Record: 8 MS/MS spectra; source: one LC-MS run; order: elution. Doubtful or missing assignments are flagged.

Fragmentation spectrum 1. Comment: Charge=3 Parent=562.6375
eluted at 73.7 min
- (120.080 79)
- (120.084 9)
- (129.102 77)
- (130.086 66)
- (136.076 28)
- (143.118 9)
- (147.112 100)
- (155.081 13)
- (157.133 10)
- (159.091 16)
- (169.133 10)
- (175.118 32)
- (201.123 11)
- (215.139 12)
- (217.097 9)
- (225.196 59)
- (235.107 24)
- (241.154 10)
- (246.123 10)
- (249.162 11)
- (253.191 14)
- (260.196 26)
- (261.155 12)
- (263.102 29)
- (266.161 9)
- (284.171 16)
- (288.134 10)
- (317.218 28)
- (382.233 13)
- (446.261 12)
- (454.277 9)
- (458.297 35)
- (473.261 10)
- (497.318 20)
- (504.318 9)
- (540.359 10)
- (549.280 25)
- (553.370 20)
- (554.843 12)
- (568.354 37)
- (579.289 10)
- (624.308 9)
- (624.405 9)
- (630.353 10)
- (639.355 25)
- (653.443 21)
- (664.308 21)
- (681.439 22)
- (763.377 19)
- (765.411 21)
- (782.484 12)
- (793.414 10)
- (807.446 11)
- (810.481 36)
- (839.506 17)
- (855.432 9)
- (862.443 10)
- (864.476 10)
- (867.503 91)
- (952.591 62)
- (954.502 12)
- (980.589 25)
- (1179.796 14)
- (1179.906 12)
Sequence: (+26)-ILEVNHVNVEGATHK 85% / anything else 15%
Fragment annotation: y1+ at 147.112; y2+ at 284.171; y8+ at 855.432; y9+ at 954.502; b2+ at 253.191; b3+ at 382.233; b8++ at 473.261; y1-H2O+ at 129.102; y1-NH3+ at 130.086; y2-H2O+ at 266.161; y6-H2O+ at 624.308; a2+ at 225.196

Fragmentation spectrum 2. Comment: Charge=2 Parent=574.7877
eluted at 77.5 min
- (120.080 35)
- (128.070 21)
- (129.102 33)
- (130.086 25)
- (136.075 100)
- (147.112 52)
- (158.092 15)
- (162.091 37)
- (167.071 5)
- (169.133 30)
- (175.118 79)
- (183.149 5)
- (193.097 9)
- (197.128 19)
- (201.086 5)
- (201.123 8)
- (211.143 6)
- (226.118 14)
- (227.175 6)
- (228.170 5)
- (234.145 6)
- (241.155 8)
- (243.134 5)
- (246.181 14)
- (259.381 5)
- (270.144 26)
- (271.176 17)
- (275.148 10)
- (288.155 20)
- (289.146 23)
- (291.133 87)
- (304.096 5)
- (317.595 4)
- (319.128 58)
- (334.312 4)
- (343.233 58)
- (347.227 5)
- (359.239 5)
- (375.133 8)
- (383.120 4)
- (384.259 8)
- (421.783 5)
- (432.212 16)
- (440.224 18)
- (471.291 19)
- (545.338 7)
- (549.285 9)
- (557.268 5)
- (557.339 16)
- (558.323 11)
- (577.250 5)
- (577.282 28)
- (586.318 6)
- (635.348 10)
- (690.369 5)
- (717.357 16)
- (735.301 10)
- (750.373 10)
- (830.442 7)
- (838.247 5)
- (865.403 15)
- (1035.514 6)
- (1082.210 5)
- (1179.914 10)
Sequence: (+26)-YEIMDGAPVK 90%
Fragment annotation: y1+ at 147.112; y2+ at 246.181; y3+ at 343.233; y5+ at 471.291; y6+ at 586.318; y7+ at 717.357; y8+ at 830.442; b2+ at 319.128; b3+ at 432.212; b6+ at 735.301; y1-H2O+ at 129.102; y1-NH3+ at 130.086; y2-H2O+ at 228.170; a1+ at 162.091; a2+ at 291.133; internal-PV-CO at 169.133; internal-PV at 197.128; internal-GAP at 226.118; internal-EI at 243.134; internal-MDG at 304.096; internal-MDGA at 375.133; Y immonium at 136.075

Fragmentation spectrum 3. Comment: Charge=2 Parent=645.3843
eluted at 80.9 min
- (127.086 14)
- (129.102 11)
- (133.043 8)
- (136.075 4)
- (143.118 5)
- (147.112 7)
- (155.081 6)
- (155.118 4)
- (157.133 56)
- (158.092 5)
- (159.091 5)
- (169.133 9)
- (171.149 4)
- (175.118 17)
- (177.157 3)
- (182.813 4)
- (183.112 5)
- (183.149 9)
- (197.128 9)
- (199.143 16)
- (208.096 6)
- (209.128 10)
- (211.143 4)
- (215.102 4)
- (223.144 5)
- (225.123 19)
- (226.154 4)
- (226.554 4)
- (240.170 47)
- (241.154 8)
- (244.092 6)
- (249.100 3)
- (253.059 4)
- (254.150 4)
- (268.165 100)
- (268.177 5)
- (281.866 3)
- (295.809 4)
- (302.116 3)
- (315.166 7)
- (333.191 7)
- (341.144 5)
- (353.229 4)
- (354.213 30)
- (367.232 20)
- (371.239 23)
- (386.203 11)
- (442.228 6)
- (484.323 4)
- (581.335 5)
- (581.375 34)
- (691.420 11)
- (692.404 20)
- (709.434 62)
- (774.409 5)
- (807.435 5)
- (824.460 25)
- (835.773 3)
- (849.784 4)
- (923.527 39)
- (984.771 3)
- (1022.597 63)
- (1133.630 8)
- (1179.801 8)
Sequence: (+26)-LQVVDQPLPVR 90%
Fragment annotation: y1+ at 175.118; y3+ at 371.239; y4+ at 484.323; y5+ at 581.375; y6+ at 709.434; y7+ at 824.460; y8+ at 923.527; y9+ at 1022.597; b2+ at 268.165; b3+ at 367.232; y1-NH3+ at 158.092; y3-H2O+ at 353.229; y3-NH3+ at 354.213; y6-NH3+ at 692.404; y7-NH3+ at 807.435; y10-NH3+ at 1133.630; a2+ at 240.170; internal-PV-CO at 169.133; internal-VV-CO at 171.149; internal-PL-CO at 183.149; internal-PV at 197.128; internal-VV at 199.143; internal-PL at 211.143; internal-VD at 215.102; internal-DQ at 244.092; internal-DQP at 341.144; internal-QVVD at 442.228

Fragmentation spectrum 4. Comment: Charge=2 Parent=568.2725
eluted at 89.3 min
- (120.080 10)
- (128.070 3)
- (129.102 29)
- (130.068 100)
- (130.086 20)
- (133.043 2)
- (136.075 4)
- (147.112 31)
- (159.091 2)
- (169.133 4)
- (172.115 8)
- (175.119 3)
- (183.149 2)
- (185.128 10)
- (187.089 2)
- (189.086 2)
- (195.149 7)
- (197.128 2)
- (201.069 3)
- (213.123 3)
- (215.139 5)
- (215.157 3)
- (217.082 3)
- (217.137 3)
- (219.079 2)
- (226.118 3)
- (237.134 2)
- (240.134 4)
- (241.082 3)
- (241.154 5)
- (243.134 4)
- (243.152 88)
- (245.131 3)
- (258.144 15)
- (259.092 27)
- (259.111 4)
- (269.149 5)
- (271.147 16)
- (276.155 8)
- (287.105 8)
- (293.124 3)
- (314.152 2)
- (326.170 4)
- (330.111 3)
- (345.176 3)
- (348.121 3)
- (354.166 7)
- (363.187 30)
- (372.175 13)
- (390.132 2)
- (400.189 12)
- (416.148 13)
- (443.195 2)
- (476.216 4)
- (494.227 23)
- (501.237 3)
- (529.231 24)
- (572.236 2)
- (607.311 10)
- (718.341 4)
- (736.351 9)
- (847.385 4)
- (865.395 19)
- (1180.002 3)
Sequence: (+26)-LMEEIMSEK 90%
Fragment annotation: y1+ at 147.112; y2+ at 276.155; y3+ at 363.187; y4+ at 494.227; y5+ at 607.311; y6+ at 736.351; y7+ at 865.395; b2+ at 271.147; b3+ at 400.189; b4+ at 529.231; y1-H2O+ at 129.102; y1-NH3+ at 130.086; y2-H2O+ at 258.144; y3-H2O+ at 345.176; y4-H2O+ at 476.216; y6-H2O+ at 718.341; y7-H2O+ at 847.385; a2+ at 243.152; a4+ at 501.237; internal-SE-CO at 189.086; internal-MS-H2O at 201.069; internal-EI-CO at 215.139; internal-SE at 217.082; internal-IM-CO at 217.137; internal-MS at 219.079; internal-EE-H2O at 241.082; internal-EI at 243.134; internal-IM at 245.131; internal-EE at 259.092; internal-MSE-H2O at 330.111; internal-MSE at 348.121; internal-EEI-H2O at 354.166; internal-EEI at 372.175; internal-MEE at 390.132

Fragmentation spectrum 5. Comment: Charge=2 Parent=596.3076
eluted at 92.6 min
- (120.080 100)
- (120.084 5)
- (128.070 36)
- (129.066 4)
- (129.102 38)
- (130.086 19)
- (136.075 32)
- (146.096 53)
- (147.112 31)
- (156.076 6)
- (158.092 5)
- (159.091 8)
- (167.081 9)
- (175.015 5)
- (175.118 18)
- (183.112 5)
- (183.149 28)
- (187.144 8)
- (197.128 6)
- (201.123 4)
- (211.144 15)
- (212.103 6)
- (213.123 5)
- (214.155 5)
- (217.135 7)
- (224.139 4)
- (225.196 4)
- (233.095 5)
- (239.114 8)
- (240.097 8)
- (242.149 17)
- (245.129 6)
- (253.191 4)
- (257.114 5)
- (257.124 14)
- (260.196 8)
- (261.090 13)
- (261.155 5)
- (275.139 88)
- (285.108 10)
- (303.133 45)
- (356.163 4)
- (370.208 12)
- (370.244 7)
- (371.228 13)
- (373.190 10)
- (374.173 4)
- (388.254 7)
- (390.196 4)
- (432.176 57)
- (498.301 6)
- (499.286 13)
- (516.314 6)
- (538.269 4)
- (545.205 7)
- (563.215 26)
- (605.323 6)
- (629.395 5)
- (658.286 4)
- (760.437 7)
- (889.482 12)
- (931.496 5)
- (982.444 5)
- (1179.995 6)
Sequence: (+26)-FEEMIQQIK 90%
Fragment annotation: y1+ at 147.112; y2+ at 260.196; y3+ at 388.254; y4+ at 516.314; y5+ at 629.395; y6+ at 760.437; y7+ at 889.482; b2+ at 303.133; b3+ at 432.176; b4+ at 563.215; y1-H2O+ at 129.102; y1-NH3+ at 130.086; y3-H2O+ at 370.244; y3-NH3+ at 371.228; y4-H2O+ at 498.301; y4-NH3+ at 499.286; b4-H2O+ at 545.205; b5-H2O+ at 658.286; a1+ at 146.096; a2+ at 275.139; internal-IQ-CO at 214.155; internal-MI-CO at 217.135; internal-EM-CO at 233.095; internal-IQ at 242.149; internal-MI at 245.129; internal-QQ at 257.124; internal-EM at 261.090; internal-EMI-H2O at 356.163; internal-IQQ at 370.208; internal-MIQ at 373.190; internal-EMI at 374.173; F immonium at 120.080

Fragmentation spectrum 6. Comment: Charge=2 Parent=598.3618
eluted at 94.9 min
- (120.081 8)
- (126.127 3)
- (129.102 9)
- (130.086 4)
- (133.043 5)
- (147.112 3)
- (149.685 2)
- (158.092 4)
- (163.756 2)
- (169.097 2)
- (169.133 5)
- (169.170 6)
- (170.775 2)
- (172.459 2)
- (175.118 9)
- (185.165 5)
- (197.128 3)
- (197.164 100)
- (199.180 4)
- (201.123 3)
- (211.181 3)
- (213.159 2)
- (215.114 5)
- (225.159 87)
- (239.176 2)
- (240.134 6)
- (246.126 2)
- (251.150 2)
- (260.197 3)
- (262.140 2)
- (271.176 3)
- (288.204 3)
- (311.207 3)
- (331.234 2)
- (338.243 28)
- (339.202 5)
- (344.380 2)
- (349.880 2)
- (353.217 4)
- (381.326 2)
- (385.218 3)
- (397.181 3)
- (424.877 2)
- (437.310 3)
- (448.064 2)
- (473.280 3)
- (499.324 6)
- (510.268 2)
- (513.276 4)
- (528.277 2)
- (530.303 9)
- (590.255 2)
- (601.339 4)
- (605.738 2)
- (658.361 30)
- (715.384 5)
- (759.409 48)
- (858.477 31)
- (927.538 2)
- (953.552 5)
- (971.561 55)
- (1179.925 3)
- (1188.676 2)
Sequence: (+26)-VVLVTGAGAGLGR 80% / anything else 20%
Fragment annotation: y1+ at 175.118; y5+ at 473.280; y6+ at 530.303; y7+ at 601.339; y8+ at 658.361; y9+ at 759.409; y10+ at 858.477; y11+ at 971.561; b2+ at 225.159; b3+ at 338.243; b4+ at 437.310; y1-NH3+ at 158.092; y2-NH3+ at 215.114; y4-NH3+ at 385.218; y6-NH3+ at 513.276; y11-H2O+ at 953.552; a2+ at 197.164; internal-VL-CO at 185.165; internal-VT at 201.123; internal-VL at 213.159

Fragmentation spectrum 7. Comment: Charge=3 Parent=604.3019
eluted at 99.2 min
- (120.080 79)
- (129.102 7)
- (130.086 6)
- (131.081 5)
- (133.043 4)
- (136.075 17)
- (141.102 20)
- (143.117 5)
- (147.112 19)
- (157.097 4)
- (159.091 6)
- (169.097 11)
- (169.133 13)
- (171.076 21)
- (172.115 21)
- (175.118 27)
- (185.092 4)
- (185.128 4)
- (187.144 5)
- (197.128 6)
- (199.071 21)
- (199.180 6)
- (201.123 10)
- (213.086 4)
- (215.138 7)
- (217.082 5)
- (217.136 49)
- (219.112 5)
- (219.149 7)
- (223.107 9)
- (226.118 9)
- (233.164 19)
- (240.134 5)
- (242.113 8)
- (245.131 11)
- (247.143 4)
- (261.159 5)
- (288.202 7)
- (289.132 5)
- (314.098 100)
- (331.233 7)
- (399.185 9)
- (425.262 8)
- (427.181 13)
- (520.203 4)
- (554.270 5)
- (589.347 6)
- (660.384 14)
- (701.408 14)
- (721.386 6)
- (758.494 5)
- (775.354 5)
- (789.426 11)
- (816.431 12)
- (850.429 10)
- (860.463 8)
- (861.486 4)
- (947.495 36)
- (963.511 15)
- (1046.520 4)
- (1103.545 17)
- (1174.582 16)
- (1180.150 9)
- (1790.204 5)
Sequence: (+26)-GDDLLPAGTEDYIHIR 90%
Fragment annotation: y1+ at 175.118; y2+ at 288.202; y3+ at 425.262; y5+ at 701.408; y6+ at 816.431; y8+ at 1046.520; y9+ at 1103.545; y10+ at 1174.582; b2+ at 199.071; b3+ at 314.098; b4+ at 427.181; y4-NH3++ at 261.159; a2+ at 171.076; a4+ at 399.185; internal-PAG at 226.118; Y immonium at 136.075

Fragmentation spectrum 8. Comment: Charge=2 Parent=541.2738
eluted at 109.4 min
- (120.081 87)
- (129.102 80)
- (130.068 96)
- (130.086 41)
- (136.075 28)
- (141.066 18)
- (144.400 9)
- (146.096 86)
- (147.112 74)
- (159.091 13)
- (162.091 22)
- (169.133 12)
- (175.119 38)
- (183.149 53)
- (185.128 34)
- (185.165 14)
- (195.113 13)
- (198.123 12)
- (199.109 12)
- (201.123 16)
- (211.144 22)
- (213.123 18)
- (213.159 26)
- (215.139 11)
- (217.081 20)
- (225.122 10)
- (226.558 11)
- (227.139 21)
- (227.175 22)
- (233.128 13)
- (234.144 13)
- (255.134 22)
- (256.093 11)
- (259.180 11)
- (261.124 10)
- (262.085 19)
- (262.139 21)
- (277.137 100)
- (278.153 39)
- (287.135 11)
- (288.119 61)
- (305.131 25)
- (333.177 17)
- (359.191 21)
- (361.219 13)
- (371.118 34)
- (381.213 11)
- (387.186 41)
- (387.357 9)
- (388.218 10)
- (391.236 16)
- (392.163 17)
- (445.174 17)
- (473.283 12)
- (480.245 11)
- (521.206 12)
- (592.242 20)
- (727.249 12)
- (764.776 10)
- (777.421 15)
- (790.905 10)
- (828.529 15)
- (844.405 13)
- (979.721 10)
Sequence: (+26)-FMSEAVIMK 90%
Fragment annotation: y1+ at 147.112; y2+ at 278.153; y3+ at 391.236; y7+ at 777.421; b2+ at 305.131; b3+ at 392.163; b4+ at 521.206; b5+ at 592.242; y1-H2O+ at 129.102; y1-NH3+ at 130.086; y2-NH3+ at 261.124; y4-NH3+ at 473.283; a1+ at 146.096; a2+ at 277.137; internal-SEA at 288.119; internal-SEAV at 387.186; F immonium at 120.081

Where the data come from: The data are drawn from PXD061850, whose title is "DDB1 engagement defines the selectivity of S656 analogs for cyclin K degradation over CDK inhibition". This sample is of Homo sapiens origin. The sample: strain: OCI-AML5; material: cells. The digest was prepared with trypsin. Mass spectrometer: Q Exactive HF. Fragmentation method: HCD.